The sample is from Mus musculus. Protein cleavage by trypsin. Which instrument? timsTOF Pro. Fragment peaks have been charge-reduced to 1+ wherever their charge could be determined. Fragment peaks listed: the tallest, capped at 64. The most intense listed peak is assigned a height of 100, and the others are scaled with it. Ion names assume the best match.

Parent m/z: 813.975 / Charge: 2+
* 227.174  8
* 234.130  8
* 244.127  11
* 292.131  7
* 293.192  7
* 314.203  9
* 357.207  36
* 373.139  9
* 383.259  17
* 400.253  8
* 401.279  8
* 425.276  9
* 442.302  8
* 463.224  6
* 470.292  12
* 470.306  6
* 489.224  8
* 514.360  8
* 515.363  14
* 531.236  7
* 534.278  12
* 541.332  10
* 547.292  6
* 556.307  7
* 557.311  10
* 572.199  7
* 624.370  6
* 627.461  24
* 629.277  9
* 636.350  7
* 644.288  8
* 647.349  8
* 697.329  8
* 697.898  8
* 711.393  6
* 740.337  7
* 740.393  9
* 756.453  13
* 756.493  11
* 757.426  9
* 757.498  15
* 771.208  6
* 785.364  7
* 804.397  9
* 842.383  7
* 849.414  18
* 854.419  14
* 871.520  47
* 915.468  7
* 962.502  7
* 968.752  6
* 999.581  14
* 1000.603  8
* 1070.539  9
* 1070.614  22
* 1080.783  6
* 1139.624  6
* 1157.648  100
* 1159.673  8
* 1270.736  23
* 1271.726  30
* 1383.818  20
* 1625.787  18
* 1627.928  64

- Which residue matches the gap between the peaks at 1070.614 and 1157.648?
  The spacing of 87.034 matches serine (S), whose residue mass is 87.032.

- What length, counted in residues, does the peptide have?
  14 residues long.

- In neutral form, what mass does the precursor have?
  Applying (m/z − 1.00728) × 2 yields 1625.935 Da.

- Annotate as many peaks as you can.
  401.279 = y3+ | 514.360 = y4+ | 627.461 = y5+ | 756.493 = y6+ | 871.520 = y7+ | 999.581 = y8+ | 1070.614 = y9+ | 1157.648 = y10+ | 1270.736 = y11+ | 1383.818 = y12+ | 756.453 = y13++ | 244.127 = b2+ | 357.207 = b3+ | 470.292 = b4+ | 1139.624 = y10-H2O+ | 854.419 = b8-NH3+ | 442.302 = a4+ | 227.174 = int(LL) | 314.203 = int(LLS)

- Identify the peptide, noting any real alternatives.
  DKLLSAQDEILLLR (99%)

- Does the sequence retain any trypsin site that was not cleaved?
  After K2; 1 in total.

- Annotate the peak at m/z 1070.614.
  m/z 1070.614 corresponds to y9+, i.e. the last 9 residues (AQDEILLLR), charge 1+.

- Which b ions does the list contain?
  b2, b3 and b4.

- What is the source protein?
  Sarcolemmal membrane-associated protein (Slmap, Q3URD3), residues 592 to 605.